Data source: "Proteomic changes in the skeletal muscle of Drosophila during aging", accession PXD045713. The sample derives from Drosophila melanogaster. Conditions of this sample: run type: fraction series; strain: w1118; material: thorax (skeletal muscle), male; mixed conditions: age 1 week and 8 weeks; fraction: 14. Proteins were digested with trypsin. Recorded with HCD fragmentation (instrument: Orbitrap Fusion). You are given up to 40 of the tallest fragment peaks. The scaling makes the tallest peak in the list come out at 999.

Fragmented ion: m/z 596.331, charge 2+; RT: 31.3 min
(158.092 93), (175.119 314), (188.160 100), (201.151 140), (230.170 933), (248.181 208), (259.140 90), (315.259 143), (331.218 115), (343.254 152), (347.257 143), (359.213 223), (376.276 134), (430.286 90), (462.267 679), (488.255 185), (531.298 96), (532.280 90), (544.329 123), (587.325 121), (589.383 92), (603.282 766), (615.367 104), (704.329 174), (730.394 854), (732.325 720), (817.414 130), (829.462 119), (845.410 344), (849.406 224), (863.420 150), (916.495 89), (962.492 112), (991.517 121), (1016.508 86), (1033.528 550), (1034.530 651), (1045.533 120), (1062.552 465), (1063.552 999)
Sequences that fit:
1. [TMT6plex]-LSNADVSTR (prob. 0.99)
Monoisotopic mass: 1190.6458 Da
Matched intensity: 37%
Cleavages seen: 8 of 8
From protein: LD24308p (orion, Q9W3M4)
Protein positions: 572-580
Measured neutral mass: 1190.647 Da
Annotated peaks:
y1-NH3	158.092
y1	175.119
tag ion	230.170
y2-NH3	259.140
a1	315.259
b1	343.254
b2	430.286
y4	462.267
b3	544.329
p-H2O++	587.325
b4	615.367
b5	730.394
b6	829.462
y8	849.406
b7	916.495